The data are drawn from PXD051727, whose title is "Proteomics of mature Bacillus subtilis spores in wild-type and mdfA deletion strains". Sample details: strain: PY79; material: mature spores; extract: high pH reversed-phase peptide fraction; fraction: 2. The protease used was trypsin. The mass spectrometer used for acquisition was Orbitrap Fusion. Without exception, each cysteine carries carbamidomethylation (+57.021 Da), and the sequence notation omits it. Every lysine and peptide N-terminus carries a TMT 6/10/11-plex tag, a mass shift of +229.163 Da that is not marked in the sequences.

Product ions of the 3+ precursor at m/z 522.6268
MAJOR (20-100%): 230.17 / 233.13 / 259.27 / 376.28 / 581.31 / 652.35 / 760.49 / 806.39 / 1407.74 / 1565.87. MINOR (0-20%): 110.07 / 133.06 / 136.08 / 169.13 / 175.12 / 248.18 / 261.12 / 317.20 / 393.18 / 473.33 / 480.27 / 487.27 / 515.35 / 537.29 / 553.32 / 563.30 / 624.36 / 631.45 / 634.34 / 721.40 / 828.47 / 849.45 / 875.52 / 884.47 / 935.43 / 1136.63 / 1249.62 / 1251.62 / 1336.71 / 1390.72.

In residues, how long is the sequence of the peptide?
Its length is 10 residues.

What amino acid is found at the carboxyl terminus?
Arginine, written R.

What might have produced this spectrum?
AEGFGN(deam)EVKR
Reliability: confident, 99%

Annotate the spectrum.
mz,ion
175.12,y1 +R
631.45,y3 +VK
760.49,y4 +E
875.52,y5 +N(deam)
1136.63,y8 +GFG
487.27,b3 +AEG
634.34,b4 +F
806.39,b6 +GN(deam)
935.43,b7 +E
515.35,y2-NH3
1565.87,prec
230.17,tag ion

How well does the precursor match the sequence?
Using the theoretical m/z of 522.6278, one obtains an error of -1.9 ppm.

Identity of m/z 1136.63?
For m/z 1136.63, the assignment is y8: the last 8 residues (GFGNEVKR), charge 1+.

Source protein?
Glutamyl-tRNA(Gln) amidotransferase subunit A (gatA, O06491), residues 348 to 357.